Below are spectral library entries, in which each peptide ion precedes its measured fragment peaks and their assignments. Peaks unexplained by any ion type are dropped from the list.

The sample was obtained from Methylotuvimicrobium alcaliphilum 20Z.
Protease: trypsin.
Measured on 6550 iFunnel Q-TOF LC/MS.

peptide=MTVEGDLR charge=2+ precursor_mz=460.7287
72.081  41 <immonium V>
74.060  15 <immonium T>
86.096  73 <immonium L/I>
104.053  100 <immonium M>
175.118  12 <y1>
205.100  71 <a2>
215.084  17 <b2-H2O>
288.203  38 <y2>
344.683  15 <y6++>
401.165  12 <VEGD internal>
403.226  14 <y3>
451.724  30 <parent-H2O++>
589.293  67 <y5>
688.362  85 <y6>
789.407  49 <y7>
Assignment confidence: very high